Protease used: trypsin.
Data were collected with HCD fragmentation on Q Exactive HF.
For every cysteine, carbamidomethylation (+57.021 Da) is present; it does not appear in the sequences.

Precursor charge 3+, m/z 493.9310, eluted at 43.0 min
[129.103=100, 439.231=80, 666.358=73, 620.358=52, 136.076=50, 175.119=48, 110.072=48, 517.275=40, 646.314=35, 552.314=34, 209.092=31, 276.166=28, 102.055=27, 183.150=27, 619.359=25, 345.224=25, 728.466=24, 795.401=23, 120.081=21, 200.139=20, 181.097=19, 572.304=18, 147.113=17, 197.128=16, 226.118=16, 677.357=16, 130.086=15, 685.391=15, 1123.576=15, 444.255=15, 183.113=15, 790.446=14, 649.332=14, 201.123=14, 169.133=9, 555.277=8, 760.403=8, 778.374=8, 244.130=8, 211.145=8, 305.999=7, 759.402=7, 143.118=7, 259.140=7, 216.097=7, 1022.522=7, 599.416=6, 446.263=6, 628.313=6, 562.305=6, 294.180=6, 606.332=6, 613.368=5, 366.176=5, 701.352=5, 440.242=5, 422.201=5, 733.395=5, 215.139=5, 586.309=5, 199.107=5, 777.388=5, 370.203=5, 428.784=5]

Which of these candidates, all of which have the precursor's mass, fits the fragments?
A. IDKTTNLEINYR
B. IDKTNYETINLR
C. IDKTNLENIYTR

Answer: C, IDKTNLENIYTR. Matches (b and y ions) = 3 for A, 4 for B and 10 for C.

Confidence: very strong
Peak identities:
439.231 → y3
666.358 → y5
136.076 → Y immonium
175.119 → y1
552.314 → y4
276.166 → y2
102.055 → E immonium
795.401 → y6
572.304 → b5
685.391 → b6
1123.576 → y9
649.332 → y5-NH3
201.123 → a2
555.277 → b5-NH3
778.374 → y6-NH3
259.140 → y2-NH3
1022.522 → y8
422.201 → y3-NH3
777.388 → y6-H2O